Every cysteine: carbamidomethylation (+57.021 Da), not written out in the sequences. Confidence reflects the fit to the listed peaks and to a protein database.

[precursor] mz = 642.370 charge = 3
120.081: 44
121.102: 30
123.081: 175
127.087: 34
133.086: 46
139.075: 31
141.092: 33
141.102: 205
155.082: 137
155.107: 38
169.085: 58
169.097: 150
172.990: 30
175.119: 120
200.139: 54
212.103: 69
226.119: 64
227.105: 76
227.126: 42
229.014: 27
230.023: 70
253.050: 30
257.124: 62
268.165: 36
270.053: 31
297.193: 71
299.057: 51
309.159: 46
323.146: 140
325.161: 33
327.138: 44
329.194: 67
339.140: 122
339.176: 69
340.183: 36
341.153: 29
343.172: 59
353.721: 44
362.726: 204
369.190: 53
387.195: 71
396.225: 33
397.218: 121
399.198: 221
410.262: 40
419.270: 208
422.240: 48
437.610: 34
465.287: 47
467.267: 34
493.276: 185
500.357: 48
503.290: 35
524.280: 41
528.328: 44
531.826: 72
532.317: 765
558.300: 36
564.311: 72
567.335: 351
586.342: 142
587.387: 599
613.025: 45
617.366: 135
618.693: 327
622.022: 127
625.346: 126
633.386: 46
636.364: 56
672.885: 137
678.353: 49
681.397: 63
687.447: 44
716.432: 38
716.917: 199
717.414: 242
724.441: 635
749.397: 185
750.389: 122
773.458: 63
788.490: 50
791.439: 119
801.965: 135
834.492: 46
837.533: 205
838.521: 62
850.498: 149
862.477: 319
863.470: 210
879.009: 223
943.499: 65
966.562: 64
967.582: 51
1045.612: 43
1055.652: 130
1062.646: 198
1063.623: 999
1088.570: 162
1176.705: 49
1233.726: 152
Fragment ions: 1063.623 [y9], 532.317 [y9 2+], 724.441 [y6], 587.387 [y5], 567.335 [y16 3+], 618.693 [y18 3+], 862.477 [b10], 717.414 [y13 2+ M+1], 879.009 [y17 2+], 419.270 [y7 2+], 837.533 [y7], 141.102 [a2], 362.726 [y6 2+], 716.917 [y13 2+], 493.276 [b6], 749.397 [b9], 1088.570 [b12], 1233.726 [y11], 169.097 [b2], 850.498 [y16 2+], 586.342 [y17 3+], 672.885 [y12-NH3 2+], 155.082 [internal PG], 801.965 [y15 2+], 617.366 [y11 2+], 175.119 [y1], 227.105 [internal PQ[Deamidated]], 564.311 [b7], 212.103 [internal GPG], 966.562 [y8], 226.119 [b3], 681.397 [y12 2+], 773.458 [y14 2+], 257.124 [internal AQG], 636.364 [precursor-H2O 3+], 1176.705 [y10], 422.240 [internal PGPGL], 500.357 [y4], 353.721 [y6-H2O 2+], 1045.612 [y9-H2O], 524.280 [internal PGLAQG], 410.262 [y7-H2O 2+], 268.165 [internal PGL], 340.183 [internal LPQ[Deamidated]], 127.087 [internal PG-CO], 396.225 [internal QGLP]
Suggested sequence: APGPGLAQGLPQ[Deamidated]LHSLVLR, very strong, 99%
PTMs: deamidation on Q12; Chemical formula: C87H145N25O24; Cleavages seen: 16 of 18; From protein: Leucine-rich repeat-containing protein 47 (LRRC47, Q8N1G4); Organism: Homo sapiens; Precursor neutral mass: 1924.088 Da; Order not fixed by the main ion series: L16-L18

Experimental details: The sample material stems from Homo sapiens. Sample details: run type: fraction series; strain: HEK293; material: cells; fraction: 22. The proteins had been digested by trypsin. Fragmentation type: HCD.